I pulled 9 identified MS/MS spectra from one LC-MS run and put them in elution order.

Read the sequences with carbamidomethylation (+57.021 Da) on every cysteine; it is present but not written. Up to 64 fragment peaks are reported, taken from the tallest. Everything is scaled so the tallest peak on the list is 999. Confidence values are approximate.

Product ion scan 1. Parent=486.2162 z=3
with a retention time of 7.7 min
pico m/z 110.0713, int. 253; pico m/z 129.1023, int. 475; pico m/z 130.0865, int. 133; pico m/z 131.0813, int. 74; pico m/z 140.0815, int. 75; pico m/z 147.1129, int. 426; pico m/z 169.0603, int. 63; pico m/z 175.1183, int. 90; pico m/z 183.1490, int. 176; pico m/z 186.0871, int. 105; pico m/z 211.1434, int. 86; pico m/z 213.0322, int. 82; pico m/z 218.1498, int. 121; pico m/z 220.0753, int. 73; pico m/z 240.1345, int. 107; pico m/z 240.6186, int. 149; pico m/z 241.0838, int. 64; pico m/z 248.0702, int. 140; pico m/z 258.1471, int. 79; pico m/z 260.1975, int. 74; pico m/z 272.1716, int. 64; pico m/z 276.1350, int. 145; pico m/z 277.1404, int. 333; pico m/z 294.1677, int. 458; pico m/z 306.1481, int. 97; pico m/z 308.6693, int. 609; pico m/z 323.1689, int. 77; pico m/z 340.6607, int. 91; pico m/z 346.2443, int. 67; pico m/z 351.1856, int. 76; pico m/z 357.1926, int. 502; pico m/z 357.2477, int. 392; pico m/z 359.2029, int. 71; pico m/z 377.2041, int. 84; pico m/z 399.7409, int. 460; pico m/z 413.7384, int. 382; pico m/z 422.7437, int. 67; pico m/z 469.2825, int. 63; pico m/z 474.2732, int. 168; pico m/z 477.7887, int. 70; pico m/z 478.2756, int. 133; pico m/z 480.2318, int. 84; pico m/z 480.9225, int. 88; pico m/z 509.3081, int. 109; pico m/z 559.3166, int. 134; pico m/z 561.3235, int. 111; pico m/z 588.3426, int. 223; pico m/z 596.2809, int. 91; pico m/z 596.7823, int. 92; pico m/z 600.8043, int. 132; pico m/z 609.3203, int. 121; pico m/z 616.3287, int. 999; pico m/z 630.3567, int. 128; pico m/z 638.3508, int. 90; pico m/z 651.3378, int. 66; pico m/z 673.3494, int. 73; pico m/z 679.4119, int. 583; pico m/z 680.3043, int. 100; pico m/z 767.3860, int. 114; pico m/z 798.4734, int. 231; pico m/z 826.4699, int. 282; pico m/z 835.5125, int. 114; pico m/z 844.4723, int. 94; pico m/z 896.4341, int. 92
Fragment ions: [(147.1129, "y1"), (218.1498, "y2"), (346.2443, "y3"), (509.3081, "y4"), (638.3508, "y5"), (767.3860, "y6"), (896.4341, "y7"), (248.0702, "b2"), (129.1023, "y1-H2O"), (130.0865, "y1-NH3"), (596.2809, "y10-H2O++"), (596.7823, "y10-NH3++"), (220.0753, "a2")]
Proposed sequence: SCQGQEEEYKAK
How sure: 90%
PTMs: only the fixed ones
Bond coverage: 8 of 11
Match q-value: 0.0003
Protein: Keratin, type II cytoskeletal 78 (KRT78, A6QNX5)
Likely co-fragmented peptide: GRHEAESQALTEK, charge 3, m/z 485.91; its peaks: b3 351.1856, y3 377.2041, b4 480.2318, y5 561.3235

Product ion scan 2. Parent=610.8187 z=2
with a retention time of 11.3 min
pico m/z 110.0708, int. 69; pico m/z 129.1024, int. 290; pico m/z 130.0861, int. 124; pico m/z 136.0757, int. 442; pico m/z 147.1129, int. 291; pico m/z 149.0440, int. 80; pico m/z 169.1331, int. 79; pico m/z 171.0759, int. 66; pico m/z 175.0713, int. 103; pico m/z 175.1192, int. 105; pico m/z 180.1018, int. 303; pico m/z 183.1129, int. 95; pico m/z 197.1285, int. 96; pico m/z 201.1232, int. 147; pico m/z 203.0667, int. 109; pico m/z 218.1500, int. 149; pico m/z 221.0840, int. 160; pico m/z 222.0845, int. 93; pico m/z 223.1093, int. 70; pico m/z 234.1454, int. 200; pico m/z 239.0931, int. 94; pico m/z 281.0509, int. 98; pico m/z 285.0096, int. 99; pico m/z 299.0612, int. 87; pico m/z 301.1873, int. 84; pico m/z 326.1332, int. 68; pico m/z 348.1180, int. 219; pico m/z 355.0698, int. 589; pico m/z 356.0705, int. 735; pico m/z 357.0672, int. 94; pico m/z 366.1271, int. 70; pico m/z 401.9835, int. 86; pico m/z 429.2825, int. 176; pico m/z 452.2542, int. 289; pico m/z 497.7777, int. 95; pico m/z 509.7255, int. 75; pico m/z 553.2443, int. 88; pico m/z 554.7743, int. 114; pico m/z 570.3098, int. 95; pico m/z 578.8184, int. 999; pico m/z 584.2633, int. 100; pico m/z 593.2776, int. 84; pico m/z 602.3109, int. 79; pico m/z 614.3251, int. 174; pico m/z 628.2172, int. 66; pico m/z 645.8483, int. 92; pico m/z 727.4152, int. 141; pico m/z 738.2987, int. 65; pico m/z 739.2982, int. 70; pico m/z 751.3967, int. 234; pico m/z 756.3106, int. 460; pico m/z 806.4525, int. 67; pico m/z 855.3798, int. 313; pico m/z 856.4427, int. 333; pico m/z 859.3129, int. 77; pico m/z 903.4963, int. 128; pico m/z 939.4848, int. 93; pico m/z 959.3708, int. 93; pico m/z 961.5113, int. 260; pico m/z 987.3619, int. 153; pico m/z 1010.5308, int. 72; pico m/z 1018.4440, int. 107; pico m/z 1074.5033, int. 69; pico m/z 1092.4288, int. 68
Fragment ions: [(147.1129, "y1"), (218.1500, "y2"), (614.3251, "b5"), (727.4152, "b6"), (129.1024, "y1-H2O"), (130.0861, "y1-NH3"), (201.1232, "y2-NH3"), (301.1873, "y3-CH4SO"), (939.4848, "b8-CH4SO"), (1010.5308, "b9-CH4SO"), (578.8184, "prec-CH4SO++"), (602.3109, "prec-NH3++")]
Proposed sequence: RLQSEIEM(ox)AK
How sure: 90%
PTMs: oxidation on M8
Bond coverage: 4 of 9
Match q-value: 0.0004
Protein: Periplakin (PPL, F1N2K8)

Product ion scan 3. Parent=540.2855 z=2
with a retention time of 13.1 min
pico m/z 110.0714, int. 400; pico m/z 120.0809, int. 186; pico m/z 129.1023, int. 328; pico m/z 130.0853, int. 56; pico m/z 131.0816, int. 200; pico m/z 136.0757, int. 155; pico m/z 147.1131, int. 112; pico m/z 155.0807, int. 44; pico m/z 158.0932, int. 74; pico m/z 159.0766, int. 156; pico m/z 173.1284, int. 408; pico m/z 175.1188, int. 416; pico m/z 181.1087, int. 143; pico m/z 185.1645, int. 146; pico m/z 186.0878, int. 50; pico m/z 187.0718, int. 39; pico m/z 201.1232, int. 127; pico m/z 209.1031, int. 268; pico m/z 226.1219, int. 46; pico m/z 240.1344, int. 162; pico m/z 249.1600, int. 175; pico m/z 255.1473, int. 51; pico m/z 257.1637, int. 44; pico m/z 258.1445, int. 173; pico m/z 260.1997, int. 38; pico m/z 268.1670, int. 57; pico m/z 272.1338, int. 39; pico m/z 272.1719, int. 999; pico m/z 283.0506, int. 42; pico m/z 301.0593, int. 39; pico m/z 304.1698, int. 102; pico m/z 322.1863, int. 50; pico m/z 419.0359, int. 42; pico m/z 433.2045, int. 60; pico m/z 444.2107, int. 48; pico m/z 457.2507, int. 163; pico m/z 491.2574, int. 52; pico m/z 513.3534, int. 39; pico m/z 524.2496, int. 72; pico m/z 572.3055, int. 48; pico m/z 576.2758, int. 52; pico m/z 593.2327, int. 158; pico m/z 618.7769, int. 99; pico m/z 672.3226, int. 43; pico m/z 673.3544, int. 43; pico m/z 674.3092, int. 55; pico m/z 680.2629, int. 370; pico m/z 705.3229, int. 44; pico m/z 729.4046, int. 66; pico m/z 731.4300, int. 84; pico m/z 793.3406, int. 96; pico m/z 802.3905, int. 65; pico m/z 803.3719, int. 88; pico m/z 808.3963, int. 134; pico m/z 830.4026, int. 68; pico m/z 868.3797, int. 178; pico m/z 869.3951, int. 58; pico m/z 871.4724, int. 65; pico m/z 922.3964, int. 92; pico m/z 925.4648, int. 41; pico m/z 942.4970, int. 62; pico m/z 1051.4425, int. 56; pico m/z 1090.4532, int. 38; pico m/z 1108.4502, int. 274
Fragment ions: [(175.1188, "y1"), (272.1719, "y2"), (871.4724, "y9"), (942.4970, "y10"), (209.1031, "b2"), (322.1863, "b3"), (808.3963, "b9"), (158.0932, "y1-NH3"), (255.1473, "y2-NH3"), (925.4648, "y10-NH3"), (181.1087, "a2"), (240.1344, "GSL-H2O internal"), (258.1445, "GSL internal"), (110.0714, "immonium H")]
Proposed sequence: HALGGSLGDPR
How sure: 99%
PTMs: none
Bond coverage: 5 of 10
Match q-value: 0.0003
Protein: Tyrosine-protein kinase receptor (DDR1, A0AAF6DMB3)

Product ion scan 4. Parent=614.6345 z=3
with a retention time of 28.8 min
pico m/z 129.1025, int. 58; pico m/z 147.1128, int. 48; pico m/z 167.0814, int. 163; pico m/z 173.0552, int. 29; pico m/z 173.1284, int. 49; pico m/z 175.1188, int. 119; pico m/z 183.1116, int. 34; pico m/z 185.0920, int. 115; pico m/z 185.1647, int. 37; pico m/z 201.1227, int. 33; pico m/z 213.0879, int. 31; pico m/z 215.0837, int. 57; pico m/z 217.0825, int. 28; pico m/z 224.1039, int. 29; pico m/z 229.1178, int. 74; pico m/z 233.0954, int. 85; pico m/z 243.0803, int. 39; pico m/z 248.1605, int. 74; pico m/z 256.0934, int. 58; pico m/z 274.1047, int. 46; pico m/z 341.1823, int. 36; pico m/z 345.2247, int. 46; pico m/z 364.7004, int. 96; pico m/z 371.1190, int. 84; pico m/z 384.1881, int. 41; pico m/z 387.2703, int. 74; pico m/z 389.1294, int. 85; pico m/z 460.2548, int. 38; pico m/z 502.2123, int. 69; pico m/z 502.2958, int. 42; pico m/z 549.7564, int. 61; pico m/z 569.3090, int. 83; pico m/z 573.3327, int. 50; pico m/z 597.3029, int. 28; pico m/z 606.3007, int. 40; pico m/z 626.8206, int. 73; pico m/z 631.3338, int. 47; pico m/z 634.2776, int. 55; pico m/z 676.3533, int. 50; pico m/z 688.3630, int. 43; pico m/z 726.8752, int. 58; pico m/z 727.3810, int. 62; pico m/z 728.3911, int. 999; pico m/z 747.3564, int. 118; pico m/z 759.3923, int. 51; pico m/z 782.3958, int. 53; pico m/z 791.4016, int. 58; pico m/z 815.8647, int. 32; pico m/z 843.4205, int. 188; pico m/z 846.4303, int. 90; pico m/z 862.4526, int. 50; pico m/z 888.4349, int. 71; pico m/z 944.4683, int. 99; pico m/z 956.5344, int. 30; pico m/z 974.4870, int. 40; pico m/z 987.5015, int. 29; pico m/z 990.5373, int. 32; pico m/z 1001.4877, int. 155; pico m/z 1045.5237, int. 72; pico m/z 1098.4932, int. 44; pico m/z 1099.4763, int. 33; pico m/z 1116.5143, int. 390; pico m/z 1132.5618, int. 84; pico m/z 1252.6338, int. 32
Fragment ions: [(147.1128, "y1"), (248.1605, "y2"), (862.4526, "y7"), (990.5373, "y8"), (569.3090, "y9++"), (1252.6338, "y10"), (626.8206, "y10++"), (676.3533, "y11++"), (726.8752, "y12++"), (791.4016, "y13++"), (129.1025, "y1-H2O"), (782.3958, "y13-H2O++"), (243.0803, "b2-H2O"), (233.0954, "a2"), (727.3810, "y12++ isotope")]
Proposed sequence: EMETVDFKDKLEETK
How sure: 90%
PTMs: none
Bond coverage: 9 of 14
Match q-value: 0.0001
Protein: Serpin B5 (SERPINB5, A0A3Q1NF64)

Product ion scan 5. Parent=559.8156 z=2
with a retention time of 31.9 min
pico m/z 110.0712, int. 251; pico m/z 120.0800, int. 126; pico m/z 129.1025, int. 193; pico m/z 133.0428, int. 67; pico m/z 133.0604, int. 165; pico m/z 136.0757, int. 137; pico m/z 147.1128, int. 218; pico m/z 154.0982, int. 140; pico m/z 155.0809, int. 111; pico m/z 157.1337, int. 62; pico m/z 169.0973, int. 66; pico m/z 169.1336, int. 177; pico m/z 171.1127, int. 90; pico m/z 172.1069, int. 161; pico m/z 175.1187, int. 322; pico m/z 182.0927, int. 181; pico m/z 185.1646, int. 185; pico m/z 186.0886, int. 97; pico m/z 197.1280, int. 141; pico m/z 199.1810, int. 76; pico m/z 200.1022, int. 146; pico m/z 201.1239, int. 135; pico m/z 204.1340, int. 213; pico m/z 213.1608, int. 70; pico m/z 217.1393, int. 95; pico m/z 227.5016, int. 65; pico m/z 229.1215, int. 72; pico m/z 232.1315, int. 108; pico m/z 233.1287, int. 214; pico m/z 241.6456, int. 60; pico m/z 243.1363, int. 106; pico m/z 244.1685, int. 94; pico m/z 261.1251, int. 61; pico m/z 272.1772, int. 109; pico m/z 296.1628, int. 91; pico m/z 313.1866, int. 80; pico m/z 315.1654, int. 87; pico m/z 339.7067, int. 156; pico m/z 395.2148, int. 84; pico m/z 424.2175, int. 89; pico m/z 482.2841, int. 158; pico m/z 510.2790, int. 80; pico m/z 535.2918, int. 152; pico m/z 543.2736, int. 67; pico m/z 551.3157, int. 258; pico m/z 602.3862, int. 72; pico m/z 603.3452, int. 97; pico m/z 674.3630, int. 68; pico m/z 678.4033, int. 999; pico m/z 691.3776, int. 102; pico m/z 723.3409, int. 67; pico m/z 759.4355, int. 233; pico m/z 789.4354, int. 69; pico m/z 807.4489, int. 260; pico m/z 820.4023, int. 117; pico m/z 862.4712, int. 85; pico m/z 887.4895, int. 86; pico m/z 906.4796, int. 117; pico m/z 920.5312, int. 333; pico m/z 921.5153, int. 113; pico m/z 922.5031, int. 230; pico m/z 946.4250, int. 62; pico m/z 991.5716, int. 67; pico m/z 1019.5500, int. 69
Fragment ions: [(175.1187, "y1"), (603.3452, "y5"), (759.4355, "y7"), (922.5031, "y8"), (1019.5500, "y9"), (510.2790, "y9++"), (197.1280, "b2"), (169.1336, "a2"), (136.0757, "immonium Y")]
Proposed sequence: VPYGVSVIER
How sure: 99%
PTMs: none
Bond coverage: 5 of 9
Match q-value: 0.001
Protein: Protein FAM110A (FAM110A, Q58DG5)

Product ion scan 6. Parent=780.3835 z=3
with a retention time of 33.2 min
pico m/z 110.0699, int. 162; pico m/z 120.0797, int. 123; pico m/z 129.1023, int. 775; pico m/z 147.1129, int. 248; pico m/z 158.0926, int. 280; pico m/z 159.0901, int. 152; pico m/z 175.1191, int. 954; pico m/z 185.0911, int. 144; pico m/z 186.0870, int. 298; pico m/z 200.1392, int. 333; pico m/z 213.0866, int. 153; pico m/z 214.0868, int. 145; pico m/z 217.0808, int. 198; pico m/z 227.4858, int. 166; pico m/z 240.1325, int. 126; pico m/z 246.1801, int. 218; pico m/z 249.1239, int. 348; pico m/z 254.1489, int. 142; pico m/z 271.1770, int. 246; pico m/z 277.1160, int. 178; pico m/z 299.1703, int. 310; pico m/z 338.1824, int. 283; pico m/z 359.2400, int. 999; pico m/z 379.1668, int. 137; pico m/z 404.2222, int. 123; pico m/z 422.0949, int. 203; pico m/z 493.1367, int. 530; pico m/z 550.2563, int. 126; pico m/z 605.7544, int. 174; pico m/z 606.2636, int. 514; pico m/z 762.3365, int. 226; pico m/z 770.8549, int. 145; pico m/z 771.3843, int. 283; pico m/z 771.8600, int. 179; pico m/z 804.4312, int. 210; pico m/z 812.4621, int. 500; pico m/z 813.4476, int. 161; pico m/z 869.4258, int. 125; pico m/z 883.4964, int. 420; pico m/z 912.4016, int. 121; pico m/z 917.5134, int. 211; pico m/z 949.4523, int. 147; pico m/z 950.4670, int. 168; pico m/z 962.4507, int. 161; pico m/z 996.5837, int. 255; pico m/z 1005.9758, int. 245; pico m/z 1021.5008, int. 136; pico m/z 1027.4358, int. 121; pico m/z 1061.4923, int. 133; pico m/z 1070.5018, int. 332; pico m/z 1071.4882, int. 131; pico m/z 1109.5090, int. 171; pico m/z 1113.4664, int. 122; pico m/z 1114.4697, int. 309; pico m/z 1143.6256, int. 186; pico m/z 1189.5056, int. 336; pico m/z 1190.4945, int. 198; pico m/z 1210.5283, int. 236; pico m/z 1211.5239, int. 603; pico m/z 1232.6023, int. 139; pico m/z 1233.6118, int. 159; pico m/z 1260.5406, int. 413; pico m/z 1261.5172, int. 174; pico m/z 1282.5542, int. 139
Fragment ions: [(147.1129, "y1"), (246.1801, "y2"), (804.4312, "y7"), (917.5134, "y8"), (869.4258, "y15++"), (962.4507, "y16++"), (1005.9758, "y17++"), (1070.5018, "y18++"), (200.1392, "b2"), (129.1023, "y1-H2O"), (1061.4923, "y18-H2O++"), (159.0901, "immonium W")]
Proposed sequence: AKESWEMSSEEKLEQSTIVK
How sure: 90%
PTMs: none
Bond coverage: 8 of 19
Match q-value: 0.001
Protein: Peptidyl-prolyl cis-trans isomerase FKBP4 (FKBP4, Q9TRY0)

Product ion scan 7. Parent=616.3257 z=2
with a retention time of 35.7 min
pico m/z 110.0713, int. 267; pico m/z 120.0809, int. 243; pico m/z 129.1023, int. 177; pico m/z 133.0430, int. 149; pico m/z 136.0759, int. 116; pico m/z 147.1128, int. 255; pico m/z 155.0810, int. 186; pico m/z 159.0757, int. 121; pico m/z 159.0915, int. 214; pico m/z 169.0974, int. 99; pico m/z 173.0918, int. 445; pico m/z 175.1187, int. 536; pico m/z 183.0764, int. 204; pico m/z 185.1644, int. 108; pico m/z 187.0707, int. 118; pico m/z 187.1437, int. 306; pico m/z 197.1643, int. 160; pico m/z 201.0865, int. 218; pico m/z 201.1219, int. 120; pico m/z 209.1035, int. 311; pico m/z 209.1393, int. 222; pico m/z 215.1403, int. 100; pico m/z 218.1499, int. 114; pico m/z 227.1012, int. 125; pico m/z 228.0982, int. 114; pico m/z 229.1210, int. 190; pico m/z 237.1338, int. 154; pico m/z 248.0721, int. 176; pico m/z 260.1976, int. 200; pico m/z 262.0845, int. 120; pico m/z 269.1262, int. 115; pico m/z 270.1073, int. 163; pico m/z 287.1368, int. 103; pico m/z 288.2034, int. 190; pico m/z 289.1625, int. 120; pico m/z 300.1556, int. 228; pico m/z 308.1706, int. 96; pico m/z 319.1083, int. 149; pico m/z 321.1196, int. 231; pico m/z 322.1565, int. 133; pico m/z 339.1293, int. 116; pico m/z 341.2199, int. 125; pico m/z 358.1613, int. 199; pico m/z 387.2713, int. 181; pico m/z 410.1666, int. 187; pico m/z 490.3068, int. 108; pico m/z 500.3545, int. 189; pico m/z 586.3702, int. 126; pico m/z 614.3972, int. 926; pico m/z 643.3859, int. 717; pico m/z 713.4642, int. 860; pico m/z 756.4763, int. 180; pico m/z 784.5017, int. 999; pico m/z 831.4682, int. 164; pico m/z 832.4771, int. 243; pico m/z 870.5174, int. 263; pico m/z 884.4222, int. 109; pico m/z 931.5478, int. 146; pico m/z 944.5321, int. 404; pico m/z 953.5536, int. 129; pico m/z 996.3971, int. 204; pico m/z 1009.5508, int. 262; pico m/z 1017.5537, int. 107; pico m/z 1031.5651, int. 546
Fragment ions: [(175.1187, "y1"), (288.2034, "y2"), (387.2713, "y3"), (500.3545, "y4"), (614.3972, "y5"), (713.4642, "y6"), (784.5017, "y7"), (944.5321, "y8"), (1031.5651, "y9"), (201.0865, "b2"), (183.0764, "b2-H2O"), (270.1073, "b3-H2O"), (173.0918, "a2"), (319.1083, "ASC internal"), (133.0430, "immonium C(cam)")]
Proposed sequence: EASCAVNLVLR
How sure: 99%
PTMs: only the fixed ones
Bond coverage: 9 of 10
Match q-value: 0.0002

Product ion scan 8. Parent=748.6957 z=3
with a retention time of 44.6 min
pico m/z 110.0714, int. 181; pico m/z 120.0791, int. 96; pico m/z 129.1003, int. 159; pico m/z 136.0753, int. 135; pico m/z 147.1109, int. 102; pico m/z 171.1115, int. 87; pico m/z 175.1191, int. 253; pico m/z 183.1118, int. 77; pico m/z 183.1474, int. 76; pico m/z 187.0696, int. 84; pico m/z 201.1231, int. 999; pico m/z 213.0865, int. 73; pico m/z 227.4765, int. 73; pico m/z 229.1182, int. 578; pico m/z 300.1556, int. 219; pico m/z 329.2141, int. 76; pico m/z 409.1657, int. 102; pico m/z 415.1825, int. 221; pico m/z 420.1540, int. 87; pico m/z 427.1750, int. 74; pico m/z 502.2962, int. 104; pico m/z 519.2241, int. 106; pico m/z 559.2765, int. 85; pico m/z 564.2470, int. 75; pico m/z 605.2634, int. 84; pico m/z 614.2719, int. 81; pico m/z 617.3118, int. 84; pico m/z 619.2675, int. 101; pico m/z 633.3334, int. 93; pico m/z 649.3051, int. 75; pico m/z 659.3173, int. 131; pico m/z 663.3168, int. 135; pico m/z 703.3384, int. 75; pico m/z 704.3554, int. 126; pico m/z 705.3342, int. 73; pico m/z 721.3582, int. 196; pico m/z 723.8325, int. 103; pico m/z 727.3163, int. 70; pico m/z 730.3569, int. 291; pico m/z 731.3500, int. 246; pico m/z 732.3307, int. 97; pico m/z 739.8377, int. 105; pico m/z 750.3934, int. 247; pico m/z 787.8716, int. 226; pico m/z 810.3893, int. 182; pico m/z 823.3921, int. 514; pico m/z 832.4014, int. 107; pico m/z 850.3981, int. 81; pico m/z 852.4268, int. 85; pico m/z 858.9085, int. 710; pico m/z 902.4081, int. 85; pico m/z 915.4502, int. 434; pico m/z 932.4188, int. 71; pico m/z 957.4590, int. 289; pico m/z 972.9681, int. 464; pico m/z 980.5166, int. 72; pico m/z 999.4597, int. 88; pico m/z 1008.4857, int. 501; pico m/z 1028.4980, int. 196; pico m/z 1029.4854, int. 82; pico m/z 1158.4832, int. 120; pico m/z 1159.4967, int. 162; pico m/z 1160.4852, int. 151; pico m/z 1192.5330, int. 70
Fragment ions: [(175.1191, "y1"), (704.3554, "y6"), (832.4014, "y8"), (559.2765, "y10++"), (659.3173, "y12++"), (723.8325, "y13++"), (787.8716, "y14++"), (823.3921, "y15++"), (858.9085, "y16++"), (915.4502, "y17++"), (972.9681, "y18++"), (1008.4857, "y19++"), (229.1182, "b2"), (300.1556, "b3"), (415.1825, "b4"), (850.3981, "y16-NH3++"), (201.1231, "a2"), (171.1115, "AV internal"), (187.0696, "AD internal")]
Proposed sequence: DLADLAAQEAEREGATEEAVR
How sure: 99%
PTMs: none
Bond coverage: 12 of 20
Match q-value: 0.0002
Protein: Methylthioribose-1-phosphate isomerase (MRI1, Q2NL31)

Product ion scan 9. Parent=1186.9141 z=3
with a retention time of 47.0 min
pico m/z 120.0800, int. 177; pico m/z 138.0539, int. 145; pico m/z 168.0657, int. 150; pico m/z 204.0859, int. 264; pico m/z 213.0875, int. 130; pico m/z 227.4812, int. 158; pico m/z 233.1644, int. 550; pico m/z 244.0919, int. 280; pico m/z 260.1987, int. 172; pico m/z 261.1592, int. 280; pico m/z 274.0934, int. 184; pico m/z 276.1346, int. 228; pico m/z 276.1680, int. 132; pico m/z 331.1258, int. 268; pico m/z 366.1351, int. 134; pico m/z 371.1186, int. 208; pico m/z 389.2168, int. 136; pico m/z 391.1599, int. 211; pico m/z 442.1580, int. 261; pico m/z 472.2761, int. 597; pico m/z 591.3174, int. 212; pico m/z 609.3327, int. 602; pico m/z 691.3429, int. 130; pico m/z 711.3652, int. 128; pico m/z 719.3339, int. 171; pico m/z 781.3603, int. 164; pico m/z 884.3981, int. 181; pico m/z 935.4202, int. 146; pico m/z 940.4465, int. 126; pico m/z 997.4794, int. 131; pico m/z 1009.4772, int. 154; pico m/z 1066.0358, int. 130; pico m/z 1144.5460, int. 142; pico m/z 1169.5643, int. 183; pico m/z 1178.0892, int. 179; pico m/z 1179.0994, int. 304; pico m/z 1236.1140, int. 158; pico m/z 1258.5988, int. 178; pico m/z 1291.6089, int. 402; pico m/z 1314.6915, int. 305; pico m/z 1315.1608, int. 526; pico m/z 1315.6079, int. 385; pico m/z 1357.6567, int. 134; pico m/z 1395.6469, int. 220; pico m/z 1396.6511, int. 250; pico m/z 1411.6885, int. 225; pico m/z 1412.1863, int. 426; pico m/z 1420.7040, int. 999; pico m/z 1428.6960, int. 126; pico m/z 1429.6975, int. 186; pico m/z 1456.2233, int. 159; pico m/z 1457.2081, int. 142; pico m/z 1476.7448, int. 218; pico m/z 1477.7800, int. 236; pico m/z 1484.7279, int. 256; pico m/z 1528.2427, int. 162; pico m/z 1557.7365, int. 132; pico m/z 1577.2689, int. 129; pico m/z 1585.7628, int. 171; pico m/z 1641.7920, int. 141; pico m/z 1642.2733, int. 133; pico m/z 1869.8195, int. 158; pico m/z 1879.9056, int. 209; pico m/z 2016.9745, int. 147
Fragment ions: [(260.1987, "y2"), (472.2761, "y4"), (609.3327, "y5"), (884.3981, "y7"), (997.4794, "y8"), (1144.5460, "y9"), (1258.5988, "y10"), (1357.6567, "y11"), (1428.6960, "y12"), (1557.7365, "y13"), (1879.9056, "y16"), (940.4465, "y16++"), (2016.9745, "y17"), (1179.0994, "y20++"), (1420.7040, "y25++"), (1456.2233, "y26++"), (1484.7279, "y27++"), (1528.2427, "y28++"), (1585.7628, "y29++"), (261.1592, "b2"), (389.2168, "b3"), (719.3339, "b7"), (1429.6975, "b14"), (591.3174, "y5-H2O"), (1412.1863, "y25-NH3++"), (1577.2689, "y29-NH3++"), (1411.6885, "b14-H2O"), (233.1644, "a2"), (691.3429, "a7"), (213.0875, "PD internal"), (244.0919, "QD internal"), (276.1346, "FQ internal"), (331.1258, "QDS internal"), (391.1599, "FQD internal"), (120.0800, "immonium F")]
Proposed sequence: LFQDSGAPDGTLNIIHGQHEAVNFICDHPDIK
How sure: 99%
PTMs: only the fixed ones
Bond coverage: 20 of 31
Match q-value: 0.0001
Protein: Methylmalonate-semialdehyde/malonate-semialdehyde dehydrogenase [acylating], mitochondrial (ALDH6A1, Q07536)

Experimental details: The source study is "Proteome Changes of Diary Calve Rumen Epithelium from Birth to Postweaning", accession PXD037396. The sample derives from Bos taurus. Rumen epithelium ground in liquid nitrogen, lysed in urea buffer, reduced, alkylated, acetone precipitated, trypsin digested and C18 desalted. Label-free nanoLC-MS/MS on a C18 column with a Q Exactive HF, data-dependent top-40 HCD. Experimental condition: strain: Holstein; material: rumen epithelium. Proteins were subjected to digestion with trypsin. The mass spectrometer used was Q Exactive HF, with HCD as the fragmentation method.